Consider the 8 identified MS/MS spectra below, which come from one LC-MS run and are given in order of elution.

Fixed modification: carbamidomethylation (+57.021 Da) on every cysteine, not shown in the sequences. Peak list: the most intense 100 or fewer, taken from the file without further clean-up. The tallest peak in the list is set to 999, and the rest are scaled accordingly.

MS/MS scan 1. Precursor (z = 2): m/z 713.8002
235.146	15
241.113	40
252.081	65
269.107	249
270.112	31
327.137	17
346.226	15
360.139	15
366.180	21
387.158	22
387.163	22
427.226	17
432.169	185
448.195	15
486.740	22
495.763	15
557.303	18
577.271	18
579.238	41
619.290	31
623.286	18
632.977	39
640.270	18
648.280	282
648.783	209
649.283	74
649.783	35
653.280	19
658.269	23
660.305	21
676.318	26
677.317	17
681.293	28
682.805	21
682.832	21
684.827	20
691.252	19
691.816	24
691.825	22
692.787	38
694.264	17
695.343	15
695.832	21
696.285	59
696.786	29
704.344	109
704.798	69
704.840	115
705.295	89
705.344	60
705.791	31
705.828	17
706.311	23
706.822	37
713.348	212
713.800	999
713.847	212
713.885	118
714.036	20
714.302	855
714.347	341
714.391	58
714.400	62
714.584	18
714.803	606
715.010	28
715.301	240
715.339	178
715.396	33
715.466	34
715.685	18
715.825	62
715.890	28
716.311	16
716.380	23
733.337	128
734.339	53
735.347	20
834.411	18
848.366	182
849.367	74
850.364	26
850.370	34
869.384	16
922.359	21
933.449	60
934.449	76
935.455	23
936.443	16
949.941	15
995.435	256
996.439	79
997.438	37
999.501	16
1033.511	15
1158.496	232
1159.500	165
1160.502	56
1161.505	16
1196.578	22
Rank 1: MHYFDGGNCIGR (prob. 0.99)
Modified residues: only the fixed ones
Precursor mass error: -4.2 ppm
Matched intensity: 45%
Residues whose order the peaks leave open: G7-R12
Annotated peaks: a2 at 241.113, b2 at 269.107, b2 isotope at 270.112, b3 at 432.169, internal HYF at 448.195, b4 at 579.238, y11^2+ at 648.280, y11^2+ isotope at 648.783, y11^2+ 2nd isotope at 649.283, y11^2+ 3rd isotope at 649.783, y6 at 676.318, y6 isotope at 677.317, b5 at 694.264, p-H2O^2+ at 704.798, p-NH3^2+ at 705.295, p-NH3^2+ isotope at 705.791, p^2+ at 713.800, y7 at 733.337, y7 isotope at 734.339, y7 2nd isotope at 735.347, y8 at 848.366, y8 isotope at 849.367, y8 2nd isotope at 850.364, y8 2nd isotope at 850.370, y9 at 995.435, y9 isotope at 996.439, y9 2nd isotope at 997.438, y10 at 1158.496, y10 isotope at 1159.500, y10 2nd isotope at 1160.502, y10 3rd isotope at 1161.505

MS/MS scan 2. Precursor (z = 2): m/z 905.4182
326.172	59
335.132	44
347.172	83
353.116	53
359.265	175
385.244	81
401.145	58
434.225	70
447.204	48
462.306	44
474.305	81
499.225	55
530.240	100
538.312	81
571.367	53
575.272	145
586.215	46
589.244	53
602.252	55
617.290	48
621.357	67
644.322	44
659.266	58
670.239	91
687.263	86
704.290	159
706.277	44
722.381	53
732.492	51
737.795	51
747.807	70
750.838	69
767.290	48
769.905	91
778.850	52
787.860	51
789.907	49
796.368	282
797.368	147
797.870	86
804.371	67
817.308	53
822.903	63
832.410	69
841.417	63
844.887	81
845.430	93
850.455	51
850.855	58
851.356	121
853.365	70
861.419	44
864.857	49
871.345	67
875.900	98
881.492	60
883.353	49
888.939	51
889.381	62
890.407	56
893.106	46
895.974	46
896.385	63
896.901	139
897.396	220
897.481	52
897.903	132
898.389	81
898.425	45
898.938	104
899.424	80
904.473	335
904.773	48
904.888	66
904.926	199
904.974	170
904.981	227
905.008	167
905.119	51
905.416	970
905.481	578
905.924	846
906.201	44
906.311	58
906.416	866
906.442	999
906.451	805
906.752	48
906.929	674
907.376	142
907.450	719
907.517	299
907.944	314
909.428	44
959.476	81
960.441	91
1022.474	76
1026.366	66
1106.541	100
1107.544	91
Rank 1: AFQNNEFNNEENVLK (prob. 0.90)
Modified residues: none
Precursor mass error: -6.1 ppm
Matched intensity: 25%
Residues whose order the peaks leave open: A1-F2, N4-E6, N9-N12, V13-K15
Annotated peaks: b3 at 347.172, y3 at 359.265, b6-NH3 at 687.263, b6 at 704.290, y13-NH3^2+ at 787.860, y13^2+ at 796.368, y7 at 845.430, b7 at 851.356, p-NH3^2+ at 896.901, p-NH3^2+ isotope at 897.396, p-NH3^2+ 2nd isotope at 897.903, p^2+ at 905.416, p^2+ isotope at 905.924, y8 at 959.476, y9 at 1106.541, y9 isotope at 1107.544

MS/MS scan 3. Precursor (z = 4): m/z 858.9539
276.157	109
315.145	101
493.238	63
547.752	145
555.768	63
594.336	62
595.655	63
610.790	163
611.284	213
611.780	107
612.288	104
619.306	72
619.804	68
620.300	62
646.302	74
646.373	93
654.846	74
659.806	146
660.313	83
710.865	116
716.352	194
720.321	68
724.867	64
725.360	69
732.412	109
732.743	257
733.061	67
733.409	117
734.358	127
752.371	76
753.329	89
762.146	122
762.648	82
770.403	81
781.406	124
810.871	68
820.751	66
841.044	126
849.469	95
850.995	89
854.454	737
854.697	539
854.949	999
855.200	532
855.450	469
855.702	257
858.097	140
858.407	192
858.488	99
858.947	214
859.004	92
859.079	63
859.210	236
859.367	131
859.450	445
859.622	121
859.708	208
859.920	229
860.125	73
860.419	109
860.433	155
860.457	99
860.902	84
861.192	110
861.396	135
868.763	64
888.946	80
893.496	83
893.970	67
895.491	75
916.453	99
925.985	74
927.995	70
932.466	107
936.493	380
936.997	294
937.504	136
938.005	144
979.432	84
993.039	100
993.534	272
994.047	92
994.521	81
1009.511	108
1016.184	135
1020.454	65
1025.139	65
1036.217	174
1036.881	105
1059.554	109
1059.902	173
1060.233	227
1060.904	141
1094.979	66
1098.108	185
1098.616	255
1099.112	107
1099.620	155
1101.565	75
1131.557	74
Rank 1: QQASISHPFNQPLLSSGALQIEETPIKIEKE (prob. 0.99)
Modified residues: none
Precursor mass error: -2.1 ppm
Matched intensity: 51%
Residues whose order the peaks leave open: A3-H7, P8-N10, P12-L13, G17-A18, L19-I26, K27-E29, K30-E31
Annotated peaks: y2 at 276.157, b10^2+ at 555.768, y16^3+ at 595.655, b11-H2O^2+ at 610.790, b11-NH3^2+ at 611.284, b11-NH3^2+ isotope at 611.780, y5 at 646.373, b12-NH3^2+ at 659.806, b12-NH3^2+ isotope at 660.313, b13-NH3^2+ at 716.352, b13^2+ at 724.867, y20^3+ at 732.412, y20^3+ isotope at 732.743, b7-H2O at 734.358, b7 at 752.371, b14^2+ at 781.406, y15^2+ at 849.469, p-H2O^4+ at 854.454, p-NH3^4+ at 854.697, p-NH3^4+ isotope at 854.949, p-NH3^4+ 2nd isotope at 855.200, p-NH3^4+ 3rd isotope at 855.450, p^4+ at 858.947, y17-NH3^2+ at 927.995, b18^2+ at 932.466, y17^2+ at 936.493, y17^2+ isotope at 936.997, y17^2+ 2nd isotope at 937.504, y17^2+ 3rd isotope at 938.005, y18^2+ at 993.039, y29^3+ at 1059.554, y20^2+ at 1098.108, y20^2+ isotope at 1098.616, y20^2+ 2nd isotope at 1099.112, y20^2+ 3rd isotope at 1099.620

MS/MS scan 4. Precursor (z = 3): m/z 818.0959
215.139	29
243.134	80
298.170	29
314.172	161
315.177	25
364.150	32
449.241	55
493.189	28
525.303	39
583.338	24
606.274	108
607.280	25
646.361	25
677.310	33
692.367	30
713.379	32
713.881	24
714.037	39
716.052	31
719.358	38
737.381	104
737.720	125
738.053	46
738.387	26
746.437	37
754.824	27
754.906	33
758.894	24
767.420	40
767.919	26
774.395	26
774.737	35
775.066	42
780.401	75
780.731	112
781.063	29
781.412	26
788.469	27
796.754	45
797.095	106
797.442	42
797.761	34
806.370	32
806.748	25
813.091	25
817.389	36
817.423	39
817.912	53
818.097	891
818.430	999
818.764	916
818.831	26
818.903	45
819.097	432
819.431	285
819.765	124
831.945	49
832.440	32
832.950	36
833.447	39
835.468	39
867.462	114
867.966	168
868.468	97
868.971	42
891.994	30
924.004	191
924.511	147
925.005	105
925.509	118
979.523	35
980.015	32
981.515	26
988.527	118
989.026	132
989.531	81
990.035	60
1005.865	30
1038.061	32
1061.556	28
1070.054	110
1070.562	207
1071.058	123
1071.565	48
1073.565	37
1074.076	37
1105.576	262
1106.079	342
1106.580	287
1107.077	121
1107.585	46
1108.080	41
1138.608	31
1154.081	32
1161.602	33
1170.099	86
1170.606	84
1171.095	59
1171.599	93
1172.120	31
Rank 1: IEAYELAEELKDIM[+15.9949]RPLFQK (prob. 0.99)
Modified residues: oxidation on M14
Precursor mass error: -2.5 ppm
Matched intensity: 76%
Residues whose order the peaks leave open: E9-L10, K11-M14, R15-K20
Annotated peaks: a2 at 215.139, b2 at 243.134, b3 at 314.172, b3 isotope at 315.177, internal EAY at 364.150, internal EAYE at 493.189, b5 at 606.274, b5 isotope at 607.280, y10^2+ at 646.361, b6 at 719.358, y18^3+ at 737.381, y18^3+ isotope at 737.720, y18^3+ 2nd isotope at 738.053, y18^3+ 3rd isotope at 738.387, y12^2+ at 767.420, y12^2+ isotope at 767.919, y19^3+ at 780.401, y19^3+ isotope at 780.731, y19^3+ 2nd isotope at 781.063, y6 at 788.469, p^3+ at 818.097, p^3+ isotope at 818.430, p^3+ 2nd isotope at 818.764, p^3+ 3rd isotope at 819.097, y13^2+ at 831.945, y13^2+ isotope at 832.440, y14-CH4SO^2+ at 835.468, y14^2+ at 867.462, y14^2+ isotope at 867.966, y14^2+ 2nd isotope at 868.468, y14^2+ 3rd isotope at 868.971, y15^2+ at 924.004, y15^2+ isotope at 924.511, y16-H2O^2+ at 979.523, y16^2+ at 988.527, y16^2+ isotope at 989.026, y16^2+ 2nd isotope at 989.531, y16^2+ 3rd isotope at 990.035, y17-CH4SO^2+ at 1038.061, y17^2+ at 1070.054, y17^2+ isotope at 1070.562, y17^2+ 2nd isotope at 1071.058, y17^2+ 3rd isotope at 1071.565, y18^2+ at 1105.576, y18^2+ isotope at 1106.079, y18^2+ 2nd isotope at 1106.580, y18^2+ 3rd isotope at 1107.077, y19^2+ at 1170.099, y19^2+ isotope at 1170.606

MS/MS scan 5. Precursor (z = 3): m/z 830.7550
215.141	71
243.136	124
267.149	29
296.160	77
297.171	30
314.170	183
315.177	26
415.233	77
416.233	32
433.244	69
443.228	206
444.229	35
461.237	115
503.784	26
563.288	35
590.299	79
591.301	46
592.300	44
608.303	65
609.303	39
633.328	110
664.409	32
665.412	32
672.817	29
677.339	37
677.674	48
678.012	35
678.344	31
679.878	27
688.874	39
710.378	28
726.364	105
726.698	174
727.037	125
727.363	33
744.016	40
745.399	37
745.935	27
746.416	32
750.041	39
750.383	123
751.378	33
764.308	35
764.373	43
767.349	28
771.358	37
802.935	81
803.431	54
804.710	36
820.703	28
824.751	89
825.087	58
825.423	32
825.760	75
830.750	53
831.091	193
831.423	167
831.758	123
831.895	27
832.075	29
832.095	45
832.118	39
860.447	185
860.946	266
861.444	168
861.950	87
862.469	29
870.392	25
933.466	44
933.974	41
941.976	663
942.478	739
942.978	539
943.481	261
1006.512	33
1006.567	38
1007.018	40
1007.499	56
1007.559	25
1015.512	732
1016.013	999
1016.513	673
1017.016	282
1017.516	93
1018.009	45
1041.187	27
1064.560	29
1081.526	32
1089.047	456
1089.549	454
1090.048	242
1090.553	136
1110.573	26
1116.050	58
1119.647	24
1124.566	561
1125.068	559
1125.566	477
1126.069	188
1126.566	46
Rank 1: EIAFFYDDLQEILNDKNFKK (prob. 0.99)
Modified residues: none
Precursor mass error: -1.9 ppm
Matched intensity: 84%
Residues whose order the peaks leave open: E1-I2, D8-L9, Q10-E11, L13-D15, K16-K20
Annotated peaks: a2 at 215.141, b2 at 243.136, b3-H2O at 296.160, b3 at 314.170, a4 at 433.244, b4-H2O at 443.228, b4-H2O isotope at 444.229, b4 at 461.237, y8^2+ at 503.784, b5-H2O at 590.299, b5-H2O isotope at 591.301, b5 at 608.303, b5 isotope at 609.303, y5 at 664.409, y11-H2O^2+ at 679.878, y11^2+ at 688.874, y17^3+ at 726.364, y17^3+ isotope at 726.698, y17^3+ 2nd isotope at 727.037, y18^3+ at 750.041, b6 at 771.358, y13^2+ at 802.935, y13^2+ isotope at 803.431, p-H2O^3+ at 824.751, p-H2O^3+ isotope at 825.087, p-H2O^3+ 2nd isotope at 825.423, p-H2O^3+ 3rd isotope at 825.760, p^3+ at 830.750, y14^2+ at 860.447, y14^2+ isotope at 860.946, y14^2+ 2nd isotope at 861.444, y14^2+ 3rd isotope at 861.950, y15-NH3^2+ at 933.466, y15-NH3^2+ isotope at 933.974, y15^2+ at 941.976, y15^2+ isotope at 942.478, y15^2+ 2nd isotope at 942.978, y15^2+ 3rd isotope at 943.481, y16-H2O^2+ at 1006.512, y8 at 1006.567, y16-H2O^2+ isotope at 1007.018, y16^2+ at 1015.512, y16^2+ isotope at 1016.013, y16^2+ 2nd isotope at 1016.513, y16^2+ 3rd isotope at 1017.016, y17^2+ at 1089.047, y17^2+ isotope at 1089.549, y17^2+ 2nd isotope at 1090.048, y17^2+ 3rd isotope at 1090.553, y18-NH3^2+ at 1116.050, y9 at 1119.647, y18^2+ at 1124.566, y18^2+ isotope at 1125.068, y18^2+ 2nd isotope at 1125.566, y18^2+ 3rd isotope at 1126.069

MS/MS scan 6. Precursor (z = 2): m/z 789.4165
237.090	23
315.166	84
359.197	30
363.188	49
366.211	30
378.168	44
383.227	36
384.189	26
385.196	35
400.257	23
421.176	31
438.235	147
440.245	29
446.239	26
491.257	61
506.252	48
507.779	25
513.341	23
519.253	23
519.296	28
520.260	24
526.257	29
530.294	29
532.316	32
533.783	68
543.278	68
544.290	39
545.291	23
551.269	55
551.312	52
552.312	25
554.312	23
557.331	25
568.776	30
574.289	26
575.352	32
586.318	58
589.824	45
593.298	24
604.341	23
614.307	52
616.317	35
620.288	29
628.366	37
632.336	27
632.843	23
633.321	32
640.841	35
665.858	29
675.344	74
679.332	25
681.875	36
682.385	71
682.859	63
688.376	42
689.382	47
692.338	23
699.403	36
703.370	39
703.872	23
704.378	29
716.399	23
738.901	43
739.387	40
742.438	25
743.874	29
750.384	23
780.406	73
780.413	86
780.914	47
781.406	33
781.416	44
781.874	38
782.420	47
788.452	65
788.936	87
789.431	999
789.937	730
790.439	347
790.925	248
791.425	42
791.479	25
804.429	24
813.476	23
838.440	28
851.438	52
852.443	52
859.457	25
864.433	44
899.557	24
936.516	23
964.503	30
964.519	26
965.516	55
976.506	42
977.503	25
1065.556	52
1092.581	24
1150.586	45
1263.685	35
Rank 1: TNVLDAIYHLAYGK (prob. 0.99)
Modified residues: none
Precursor mass error: -4.1 ppm
Matched intensity: 18%
Residues whose order the peaks leave open: A11-K14
Annotated peaks: b3 at 315.166, y4 at 438.235, b5-NH3 at 526.257, b5 at 543.278, y5 at 551.312, y5 isotope at 552.312, a6 at 586.318, b6 at 614.307, y11^2+ at 632.336, y11^2+ isotope at 632.843, b12-NH3^2+ at 679.332, y12^2+ at 681.875, y6 at 688.376, y13^2+ at 738.901, p-H2O^2+ at 780.413, p-H2O^2+ isotope at 780.914, p-H2O^2+ 2nd isotope at 781.416, y7 at 851.438, y7 isotope at 852.443, y8 at 964.519, y10 at 1150.586, y11 at 1263.685

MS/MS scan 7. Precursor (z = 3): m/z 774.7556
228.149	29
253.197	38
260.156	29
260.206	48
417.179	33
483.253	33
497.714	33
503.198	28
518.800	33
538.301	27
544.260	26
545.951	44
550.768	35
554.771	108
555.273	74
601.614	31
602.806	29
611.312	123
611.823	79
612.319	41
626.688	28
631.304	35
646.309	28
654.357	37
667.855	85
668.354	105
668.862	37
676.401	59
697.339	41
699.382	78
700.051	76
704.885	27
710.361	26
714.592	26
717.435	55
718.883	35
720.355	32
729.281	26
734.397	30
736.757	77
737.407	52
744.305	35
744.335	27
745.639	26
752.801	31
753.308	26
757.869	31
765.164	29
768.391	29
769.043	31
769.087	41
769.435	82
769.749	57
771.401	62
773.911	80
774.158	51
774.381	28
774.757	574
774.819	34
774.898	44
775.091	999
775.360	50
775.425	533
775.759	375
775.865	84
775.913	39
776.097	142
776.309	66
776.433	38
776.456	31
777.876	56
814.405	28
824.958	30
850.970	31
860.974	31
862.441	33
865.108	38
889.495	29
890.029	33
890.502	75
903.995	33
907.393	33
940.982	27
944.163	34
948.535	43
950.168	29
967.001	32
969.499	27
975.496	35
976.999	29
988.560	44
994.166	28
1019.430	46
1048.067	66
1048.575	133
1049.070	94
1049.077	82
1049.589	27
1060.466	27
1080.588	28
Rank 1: NISNDEKAVHLIVNSLSDLLK (prob. 0.90)
Modified residues: none
Precursor mass error: -6.1 ppm
Matched intensity: 53%
Residues whose order the peaks leave open: N1-I2, S3-D5, E6-V9, N14-D18, L19-K21
Annotated peaks: b10^2+ at 554.771, b10^2+ isotope at 555.273, b11^2+ at 611.312, b12^2+ at 667.855, b12^2+ isotope at 668.354, b12^2+ 2nd isotope at 668.862, y12^2+ at 676.401, p-NH3^3+ at 769.087, p^3+ at 774.757, p^3+ isotope at 775.091, p^3+ 2nd isotope at 775.425, p^3+ 3rd isotope at 775.759, y8 at 889.495, y16^2+ at 890.029, b18^2+ at 975.496, y9 at 988.560, y19^2+ at 1048.067, y19^2+ isotope at 1048.575, y19^2+ 2nd isotope at 1049.070, y19^2+ 2nd isotope at 1049.077

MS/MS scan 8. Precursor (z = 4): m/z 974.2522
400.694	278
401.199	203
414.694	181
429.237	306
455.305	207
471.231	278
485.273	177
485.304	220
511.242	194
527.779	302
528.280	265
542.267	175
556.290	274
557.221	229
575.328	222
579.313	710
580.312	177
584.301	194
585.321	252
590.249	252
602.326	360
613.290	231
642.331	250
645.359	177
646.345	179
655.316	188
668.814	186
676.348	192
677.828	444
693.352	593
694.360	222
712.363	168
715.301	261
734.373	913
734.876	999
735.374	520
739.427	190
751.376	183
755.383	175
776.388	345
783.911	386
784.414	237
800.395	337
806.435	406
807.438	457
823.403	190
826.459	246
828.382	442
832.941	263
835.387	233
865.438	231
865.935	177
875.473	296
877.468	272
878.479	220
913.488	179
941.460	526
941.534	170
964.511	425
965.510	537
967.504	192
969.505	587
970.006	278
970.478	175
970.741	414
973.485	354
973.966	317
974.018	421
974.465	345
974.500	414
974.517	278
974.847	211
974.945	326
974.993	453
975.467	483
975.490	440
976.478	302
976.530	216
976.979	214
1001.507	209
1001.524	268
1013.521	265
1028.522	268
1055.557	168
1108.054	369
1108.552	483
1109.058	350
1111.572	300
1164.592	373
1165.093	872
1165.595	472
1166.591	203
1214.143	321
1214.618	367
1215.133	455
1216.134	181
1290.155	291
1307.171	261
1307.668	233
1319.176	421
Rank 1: GGKDDQNLILLDNAVLYNPQHFLGFFSAINPYTAK (prob. 0.90)
Modified residues: none
Precursor mass error: +0.2 ppm
Matched intensity: 43%
Residues whose order the peaks leave open: G1-N7, L11-A14, Y17-N18, P19-L23, G24-F25, P31-K35
Annotated peaks: b8^2+ at 414.694, b9^2+ at 471.231, b10^2+ at 527.779, b10^2+ isotope at 528.280, y10^2+ at 556.290, b11-H2O^2+ at 575.328, y5 at 579.313, y5 isotope at 580.312, y6 at 693.352, y6 isotope at 694.360, b7 at 715.301, b14^2+ at 734.373, b14^2+ isotope at 734.876, b14^2+ 2nd isotope at 735.374, b15^2+ at 783.911, b15^2+ isotope at 784.414, y7 at 806.435, b8 at 828.382, y8 at 877.468, b17-NH3^2+ at 913.488, b9 at 941.460, y9 at 964.511, y17^2+ at 969.505, y17^2+ isotope at 970.006, b18-NH3^2+ at 970.478, y19^2+ at 1108.054, y19^2+ isotope at 1108.552, y19^2+ 2nd isotope at 1109.058, y10 at 1111.572, y20^2+ at 1164.592, y20^2+ isotope at 1165.093, y20^2+ 2nd isotope at 1165.595, y21^2+ at 1214.143, b23^2+ at 1290.155

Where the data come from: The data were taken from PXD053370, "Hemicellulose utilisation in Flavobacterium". Origin (species): Flavobacterium sp. F52. Conditions of this sample: strain: DSM2064 (UW101); material: whole cells; medium: minimal A medium with glucose. The protease used was trypsin. The measurements were made on Orbitrap Fusion.